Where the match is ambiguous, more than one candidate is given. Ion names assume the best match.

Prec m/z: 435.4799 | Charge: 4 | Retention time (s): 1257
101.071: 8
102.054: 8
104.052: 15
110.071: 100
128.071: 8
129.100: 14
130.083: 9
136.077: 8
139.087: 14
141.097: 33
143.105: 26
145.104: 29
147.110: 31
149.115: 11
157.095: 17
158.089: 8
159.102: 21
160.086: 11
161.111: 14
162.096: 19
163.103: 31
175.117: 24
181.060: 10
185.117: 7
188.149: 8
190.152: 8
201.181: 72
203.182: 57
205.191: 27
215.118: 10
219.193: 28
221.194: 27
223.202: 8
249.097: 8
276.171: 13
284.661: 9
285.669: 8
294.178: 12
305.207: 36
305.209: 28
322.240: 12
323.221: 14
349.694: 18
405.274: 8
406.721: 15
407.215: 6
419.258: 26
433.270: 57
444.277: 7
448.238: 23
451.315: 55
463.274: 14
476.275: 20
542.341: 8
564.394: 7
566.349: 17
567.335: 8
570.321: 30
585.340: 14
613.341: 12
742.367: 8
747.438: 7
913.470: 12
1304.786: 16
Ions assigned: 101.071 [Imm-Q], 102.054 [Imm-E], 104.052 [Imm-M], 110.071 [Imm-H], 285.669 [b2²⁺], 305.209 [cleaved tag], 349.694 [b3²⁺], 405.274 [a1], 406.721 [b4²⁺], 433.270 [b1], 448.238 [b5-H2O²⁺], 451.315 [y1], 542.341 [a2], 566.349 [y2], 570.321 [b2], 913.470 [b5]
Candidates, best first:
* (itraq8)-QHQNTMEDK(itraq8) (prob. 99%)
PTMs: an iTRAQ 8-plex tag on the N-terminus and an iTRAQ 8-plex tag on K9
Molecular formula: C58[13C]14H119N21[15N]2O24S
Theoretical neutral mass: 1737.8929 Da
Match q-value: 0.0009

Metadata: In terms of species, the sample is from Homo sapiens. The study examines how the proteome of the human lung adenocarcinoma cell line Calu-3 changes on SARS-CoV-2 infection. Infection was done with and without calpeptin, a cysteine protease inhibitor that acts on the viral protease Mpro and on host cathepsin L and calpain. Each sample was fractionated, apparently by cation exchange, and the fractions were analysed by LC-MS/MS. Sample conditions: strain: Calu-3; material: cells. Digestion protease: trypsin. Spectrometer: TripleTOF 5600.